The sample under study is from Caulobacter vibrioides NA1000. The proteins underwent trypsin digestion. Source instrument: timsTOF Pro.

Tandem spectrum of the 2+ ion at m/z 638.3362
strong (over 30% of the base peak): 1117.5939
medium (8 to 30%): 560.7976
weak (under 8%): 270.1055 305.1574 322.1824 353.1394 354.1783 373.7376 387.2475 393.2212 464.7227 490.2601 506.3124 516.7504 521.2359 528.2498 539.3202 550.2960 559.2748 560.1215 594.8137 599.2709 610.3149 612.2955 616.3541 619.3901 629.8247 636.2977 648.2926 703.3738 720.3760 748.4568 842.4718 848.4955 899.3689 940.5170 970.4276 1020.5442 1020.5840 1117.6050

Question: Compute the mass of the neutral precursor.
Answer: Mass (neutral) 1274.658 Da, computed as (m/z − 1.00728) × 2.

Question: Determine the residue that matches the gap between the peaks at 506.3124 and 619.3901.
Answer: The step is 113.0777; leucine or isoleucine (L/I) has residue mass 113.0841 and matches it.

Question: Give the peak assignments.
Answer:
322.1824 y2
393.2212 y3
506.3124 y4
619.3901 y5
848.4955 y7
1020.5442 y9
1117.6050 y10
594.8137 y11++
305.1574 y2-NH3
550.2960 y10-H2O++
629.8247 precursor-NH3++
270.1055 internal PGD
612.2955 internal PGDTQI

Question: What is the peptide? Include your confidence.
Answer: SAPGDTQIIAFR (confidence 0.99)